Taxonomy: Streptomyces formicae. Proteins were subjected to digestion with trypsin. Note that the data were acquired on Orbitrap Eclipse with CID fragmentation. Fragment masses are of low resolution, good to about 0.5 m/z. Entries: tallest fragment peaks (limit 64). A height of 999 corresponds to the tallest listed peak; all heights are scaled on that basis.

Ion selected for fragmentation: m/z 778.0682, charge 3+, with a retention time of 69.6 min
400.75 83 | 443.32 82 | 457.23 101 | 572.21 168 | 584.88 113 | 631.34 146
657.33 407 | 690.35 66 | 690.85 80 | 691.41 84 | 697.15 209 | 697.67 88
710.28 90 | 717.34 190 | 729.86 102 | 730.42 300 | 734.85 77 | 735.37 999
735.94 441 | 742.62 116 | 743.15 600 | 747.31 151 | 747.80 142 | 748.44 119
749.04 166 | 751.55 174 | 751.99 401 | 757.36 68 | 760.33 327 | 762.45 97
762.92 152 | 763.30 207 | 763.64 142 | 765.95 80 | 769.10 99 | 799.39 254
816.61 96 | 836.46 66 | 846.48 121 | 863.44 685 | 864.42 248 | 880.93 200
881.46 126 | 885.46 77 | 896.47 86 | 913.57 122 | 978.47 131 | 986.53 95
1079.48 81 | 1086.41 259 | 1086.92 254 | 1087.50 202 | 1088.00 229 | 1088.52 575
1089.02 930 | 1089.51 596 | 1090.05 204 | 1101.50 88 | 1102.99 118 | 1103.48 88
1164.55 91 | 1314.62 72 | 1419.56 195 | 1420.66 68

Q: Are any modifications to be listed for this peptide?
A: Reportable modification: yes; a TMTpro tag on the N-terminus.

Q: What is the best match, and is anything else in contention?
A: (+304.21)-RPQNLPGTWDQYPNWR
Probability: 99%
Alternative assignments: nothing close

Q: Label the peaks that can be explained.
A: 735.37 [y5] | 863.44 [y6] | 799.39 [b11^2] | 864.42 [y6 13C] | 880.93 [b12^2] | 1419.56 [y11] | 717.34 [y5-H2O] | 572.21 [y4] | 978.47 [y7] | 913.57 [b5] | 584.88 [b8^2] | 457.23 [y3-H2O or b5^2] | 986.53 [b14^2] | 1164.55 [y8] | 710.28 [y11^2] | 896.47 [b5-NH3] | 400.75 [b4^2] | 1079.48 [b15^2] | 885.46 [a5] | 1420.66 [y11 13C]

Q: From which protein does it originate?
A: 4-alpha-glucanotransferase (malQ, A0ABY3WUR7), residues 667 to 682 (shared; other genes: 1).

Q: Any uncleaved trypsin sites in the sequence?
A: Missed sites: 0.

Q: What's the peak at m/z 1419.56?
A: The ion y11 gives the peak at m/z 1419.56; it corresponds to the last 11 residues (PGTWDQYPNWR), charge 1+.